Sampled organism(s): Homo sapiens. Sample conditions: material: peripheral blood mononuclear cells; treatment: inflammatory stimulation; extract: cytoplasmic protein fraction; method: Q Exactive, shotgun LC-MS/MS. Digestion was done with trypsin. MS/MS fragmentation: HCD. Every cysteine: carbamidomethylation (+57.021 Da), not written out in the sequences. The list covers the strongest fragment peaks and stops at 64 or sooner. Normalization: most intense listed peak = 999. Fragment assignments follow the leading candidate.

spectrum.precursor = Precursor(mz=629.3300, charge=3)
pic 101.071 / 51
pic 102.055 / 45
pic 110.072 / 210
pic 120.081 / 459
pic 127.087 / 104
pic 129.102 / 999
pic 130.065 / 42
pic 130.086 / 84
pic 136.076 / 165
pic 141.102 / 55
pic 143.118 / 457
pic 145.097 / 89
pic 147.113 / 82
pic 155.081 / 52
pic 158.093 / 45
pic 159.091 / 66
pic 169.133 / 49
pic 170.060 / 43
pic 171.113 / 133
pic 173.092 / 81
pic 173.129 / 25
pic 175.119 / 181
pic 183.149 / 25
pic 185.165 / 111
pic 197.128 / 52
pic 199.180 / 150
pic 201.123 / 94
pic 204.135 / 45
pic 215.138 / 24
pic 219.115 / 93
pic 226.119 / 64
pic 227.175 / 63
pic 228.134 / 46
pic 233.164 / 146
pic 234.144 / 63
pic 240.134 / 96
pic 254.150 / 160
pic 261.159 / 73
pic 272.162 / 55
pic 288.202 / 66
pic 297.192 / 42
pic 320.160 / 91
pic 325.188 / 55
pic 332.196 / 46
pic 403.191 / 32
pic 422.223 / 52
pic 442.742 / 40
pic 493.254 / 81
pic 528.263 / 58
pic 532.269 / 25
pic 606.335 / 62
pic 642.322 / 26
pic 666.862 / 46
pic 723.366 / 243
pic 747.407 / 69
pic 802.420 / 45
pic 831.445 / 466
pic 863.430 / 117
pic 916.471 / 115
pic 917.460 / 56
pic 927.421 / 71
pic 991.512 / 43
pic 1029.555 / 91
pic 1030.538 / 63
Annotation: [(147.11, "y1"), (234.14, "y2"), (422.22, "y4"), (723.37, "y7"), (927.42, "y9"), (528.26, "y10++"), (642.32, "y12++"), (171.11, "b2"), (272.16, "b3"), (129.10, "y1-H2O"), (130.09, "y1-NH3"), (863.43, "y9-CH4SO"), (254.15, "b3-H2O"), (325.19, "b4-H2O"), (143.12, "a2"), (320.16, "internal-TAF"), (332.20, "internal-AFI"), (102.06, "imm. E"), (120.08, "imm. F")]
Leading candidate: GITAFIVEKGM(+15.99)PGFSTSK
ID confidence: 99%
PTMs: oxidation on M11 | Calculated monoisotopic mass: 1884.9655 Da | Matched intensity: 47% | Bond coverage: 9 of 17 | Organism: Homo sapiens | Neutral mass: 1884.968 Da | Stretches of unproven order: G1-I2, A4-I6, V7-E8, G10-M11, P12-F14, S15-T16